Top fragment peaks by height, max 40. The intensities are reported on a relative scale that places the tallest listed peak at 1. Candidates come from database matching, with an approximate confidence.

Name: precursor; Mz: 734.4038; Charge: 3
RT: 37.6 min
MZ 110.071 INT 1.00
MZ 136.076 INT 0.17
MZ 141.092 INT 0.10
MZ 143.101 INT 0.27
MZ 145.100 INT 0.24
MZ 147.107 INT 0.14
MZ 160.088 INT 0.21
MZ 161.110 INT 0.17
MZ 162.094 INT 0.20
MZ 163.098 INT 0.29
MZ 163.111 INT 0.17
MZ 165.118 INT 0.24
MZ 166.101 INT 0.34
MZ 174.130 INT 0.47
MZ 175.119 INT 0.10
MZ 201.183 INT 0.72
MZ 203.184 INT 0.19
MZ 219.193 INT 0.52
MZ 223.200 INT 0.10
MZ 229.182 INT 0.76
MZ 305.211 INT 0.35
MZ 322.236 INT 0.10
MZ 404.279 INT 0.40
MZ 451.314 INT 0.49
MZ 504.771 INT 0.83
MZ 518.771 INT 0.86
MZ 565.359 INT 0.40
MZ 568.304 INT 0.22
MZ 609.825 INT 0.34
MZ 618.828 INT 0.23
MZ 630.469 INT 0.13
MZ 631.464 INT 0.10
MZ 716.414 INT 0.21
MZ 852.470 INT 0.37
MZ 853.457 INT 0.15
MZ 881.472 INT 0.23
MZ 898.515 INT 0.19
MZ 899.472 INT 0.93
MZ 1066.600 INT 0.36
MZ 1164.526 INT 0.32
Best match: (+304.21)-VTYSSGHVTLSAENK(+304.21)
Certainty: 99%
Other possibilities: none close
PTMs: an iTRAQ 8-plex tag on the N-terminus and an iTRAQ 8-plex tag on K15; Elemental formula: C82[13C]14H157N25[15N]2O31; Theoretical neutral mass: 2200.1949 Da; Precursor mass error: -2.4 ppm; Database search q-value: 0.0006; Protein's organism: Bos taurus; Neutral mass: 2200.190 Da; Order not shown by the fragments: T2-G6, S11-E13
Fragment ions:
y1	451.314
y2	565.359
y5	852.470
y7	1066.600
b1	404.279
b6	899.472
b7++	518.771
b8++	568.304
b9++	618.828
b9-H2O++	609.825
immonium H	110.071
immonium Y	136.076
whole tag	305.211

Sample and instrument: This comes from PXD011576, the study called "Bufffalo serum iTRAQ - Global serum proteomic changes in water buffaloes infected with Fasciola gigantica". Species: Bos taurus. The study examines how infection with the liver fluke Fasciola gigantica changes the serum proteome of water buffaloes, in search of diagnostic biomarkers. Infected and mock-infected buffaloes were sampled at 3, 42 and 70 days post-infection, and pooled serum samples were compared by iTRAQ 8-plex labelling. Selected proteins were then validated by PRM. Digest: trypsin. Fragmentation by HCD; spectra measured on LTQ Orbitrap.